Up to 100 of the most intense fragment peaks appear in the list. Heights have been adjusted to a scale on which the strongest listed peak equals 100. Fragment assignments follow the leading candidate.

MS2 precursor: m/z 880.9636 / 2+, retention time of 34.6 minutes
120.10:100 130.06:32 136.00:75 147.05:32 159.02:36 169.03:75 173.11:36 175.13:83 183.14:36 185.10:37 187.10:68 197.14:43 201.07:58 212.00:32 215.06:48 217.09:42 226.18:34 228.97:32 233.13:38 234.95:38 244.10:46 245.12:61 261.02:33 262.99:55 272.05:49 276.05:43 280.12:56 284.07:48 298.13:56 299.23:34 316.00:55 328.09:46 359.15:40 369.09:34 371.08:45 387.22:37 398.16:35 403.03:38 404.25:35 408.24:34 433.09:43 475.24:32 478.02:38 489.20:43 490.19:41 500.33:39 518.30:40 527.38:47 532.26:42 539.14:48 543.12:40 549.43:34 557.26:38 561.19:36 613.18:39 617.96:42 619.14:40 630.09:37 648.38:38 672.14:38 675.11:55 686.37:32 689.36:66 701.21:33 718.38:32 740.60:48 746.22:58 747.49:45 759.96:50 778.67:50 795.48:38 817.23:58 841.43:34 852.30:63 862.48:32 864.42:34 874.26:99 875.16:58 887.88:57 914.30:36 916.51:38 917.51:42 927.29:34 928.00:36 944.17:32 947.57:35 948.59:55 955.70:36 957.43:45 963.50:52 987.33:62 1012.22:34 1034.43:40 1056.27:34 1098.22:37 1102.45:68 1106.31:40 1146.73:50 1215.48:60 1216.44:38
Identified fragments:
ion	m/z
y1	175.13
y2	276.05
y4	489.20
y6	675.11
y7	746.22
y8	817.23
y9	874.26
y10	987.33
y11	1102.45
y12	1215.48
b2	262.99
b4	433.09
a2	234.95
y9 isotope	875.16
y12 isotope	1216.44
Candidates, best first: {"FDLGILDLGAAGENVTR": 0.99}
Formula: C77H125N21O26
Explained intensity: 19%
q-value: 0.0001
Protein match: Protein strawberry notch (sno, A8JUV0)
Residues: 1399-1415
Protein's organism: Drosophila melanogaster
Neutral mass: 1759.913 Da
Order taken from the database: F1-D2, L3-G4, G12-E13, N14-V15

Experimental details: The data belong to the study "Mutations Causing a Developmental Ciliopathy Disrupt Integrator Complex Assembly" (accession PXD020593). The study covers Drosophila melanogaster and Homo sapiens. Recorded for this sample: strain: S2. For digestion, trypsin was used. Instrument of acquisition: Orbitrap Fusion. Fragment tolerance: 0.5 m/z.